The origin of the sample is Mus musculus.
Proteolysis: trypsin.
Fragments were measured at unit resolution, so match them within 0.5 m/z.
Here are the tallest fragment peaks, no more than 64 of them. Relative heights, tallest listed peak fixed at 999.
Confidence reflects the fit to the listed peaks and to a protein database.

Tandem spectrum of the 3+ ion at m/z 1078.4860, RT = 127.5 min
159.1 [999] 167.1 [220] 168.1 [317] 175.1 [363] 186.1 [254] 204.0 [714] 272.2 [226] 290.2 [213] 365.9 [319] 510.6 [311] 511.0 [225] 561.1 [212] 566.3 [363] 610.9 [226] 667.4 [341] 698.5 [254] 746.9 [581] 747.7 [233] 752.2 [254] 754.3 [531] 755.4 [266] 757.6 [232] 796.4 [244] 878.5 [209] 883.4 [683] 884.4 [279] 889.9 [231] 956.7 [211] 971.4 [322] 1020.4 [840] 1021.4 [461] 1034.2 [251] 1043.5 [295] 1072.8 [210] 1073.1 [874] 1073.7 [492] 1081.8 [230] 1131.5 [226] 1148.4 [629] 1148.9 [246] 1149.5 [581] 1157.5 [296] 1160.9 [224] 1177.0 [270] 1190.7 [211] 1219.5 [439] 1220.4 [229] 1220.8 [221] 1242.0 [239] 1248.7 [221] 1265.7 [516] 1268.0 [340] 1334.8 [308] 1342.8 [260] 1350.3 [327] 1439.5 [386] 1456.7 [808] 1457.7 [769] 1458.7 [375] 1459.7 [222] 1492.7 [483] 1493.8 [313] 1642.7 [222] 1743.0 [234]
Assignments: 175.1 (y(1)); 667.4 (y(5)); 754.3 (y(6)); 883.4 (y(7)); 1020.4 (y(8)); 511.0 (y(8)^2+); 1148.4 (y(9)); 1219.5 (y(10)); 1492.7 (y(12)); 746.9 (y(12)^2+); 796.4 (y(13)^2+); 1160.9 (y(20)^2+); 1242.0 (y(21)^2+); 272.2 (b(2)); 971.4 (b(9)); 1157.5 (b(11)); 1456.7 (b(14)); 1642.7 (b(15)); 1043.5 (b(19)^2+); 1131.5 (y(9)-NH3); 1072.8 (p-H2O^3+); 159.1 (imm. W); 755.4 (y(6) iso1); 884.4 (y(7) iso1); 1021.4 (y(8) iso1); 1220.4 (y(10) iso1); 1457.7 (b(14) iso1); 1493.8 (y(12) iso1)
What it could be:
- RN[Deamidated]GMAGYYGVSLADWVC[Carbamidomethyl]LAQHESNYNTR	95%
Modifications: deamidation on N2 and carbamidomethylation on C17
Molecular formula: C139H205N41O45S2
Theoretical neutral mass: 3232.4455 Da
Share of listed intensity explained: 51%
Cleavages seen: 15 of 27
Organism: Mus musculus